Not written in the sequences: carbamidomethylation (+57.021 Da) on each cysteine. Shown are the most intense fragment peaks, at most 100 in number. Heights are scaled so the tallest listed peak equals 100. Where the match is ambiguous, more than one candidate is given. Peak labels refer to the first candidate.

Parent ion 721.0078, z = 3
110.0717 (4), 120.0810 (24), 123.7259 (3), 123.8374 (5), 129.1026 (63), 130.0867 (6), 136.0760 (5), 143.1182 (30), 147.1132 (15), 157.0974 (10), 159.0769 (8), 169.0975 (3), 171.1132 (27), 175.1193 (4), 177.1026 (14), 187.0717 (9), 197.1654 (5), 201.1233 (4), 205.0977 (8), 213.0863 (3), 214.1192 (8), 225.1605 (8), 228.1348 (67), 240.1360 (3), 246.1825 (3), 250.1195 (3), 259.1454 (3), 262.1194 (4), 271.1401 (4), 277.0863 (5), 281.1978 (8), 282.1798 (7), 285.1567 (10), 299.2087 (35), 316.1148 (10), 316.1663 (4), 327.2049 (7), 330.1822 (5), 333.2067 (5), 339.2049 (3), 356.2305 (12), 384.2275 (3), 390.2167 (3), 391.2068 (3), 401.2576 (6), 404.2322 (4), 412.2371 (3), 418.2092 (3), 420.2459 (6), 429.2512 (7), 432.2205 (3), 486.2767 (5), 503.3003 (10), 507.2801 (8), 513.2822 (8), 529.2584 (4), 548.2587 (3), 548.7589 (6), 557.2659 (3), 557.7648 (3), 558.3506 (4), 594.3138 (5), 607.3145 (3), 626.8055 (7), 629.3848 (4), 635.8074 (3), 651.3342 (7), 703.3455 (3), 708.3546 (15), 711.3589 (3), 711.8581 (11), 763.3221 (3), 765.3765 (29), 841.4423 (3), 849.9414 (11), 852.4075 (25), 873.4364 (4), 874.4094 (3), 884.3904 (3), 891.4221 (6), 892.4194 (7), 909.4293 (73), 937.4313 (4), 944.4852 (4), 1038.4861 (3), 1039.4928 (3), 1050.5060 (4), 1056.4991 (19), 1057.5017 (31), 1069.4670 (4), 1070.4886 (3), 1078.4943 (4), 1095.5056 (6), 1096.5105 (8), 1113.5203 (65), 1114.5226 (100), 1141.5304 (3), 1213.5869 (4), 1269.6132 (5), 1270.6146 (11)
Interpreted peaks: y1-H2O (129.1026) | y1-NH3 (130.0867) | y1 (147.1132) | a2 (159.0769) | b2 (187.0717) | b3 (316.1148) | y5 (629.3848) | y15++ (849.9414) | y8 (944.4852)
Potential peptides:
- DAEM[+15.9949]PATEKDLAEDAPWKK (prob. 90%)
PTMs: oxidation on M4; Calculated mass: 2160.0045 Da; Share of listed intensity explained: 12%; Cleavages seen: 6 of 18; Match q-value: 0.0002; Protein match: Filamin-A (FLNA, P21333); Location: 25-43; Protein's organism: Homo sapiens; Residues whose order the peaks leave open: D1-A2, P5-L11, A12-D14, A15-K18

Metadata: Organism: Homo sapiens. The sample: material: integrin adhesion complexes from keratinocytes; time: 72 h culture; extract: DTBP-crosslinked integrin adhesion complex isolation, in-gel trypsin digestion. The protein sample was treated with trypsin for digestion. Which instrument? Q Exactive HF.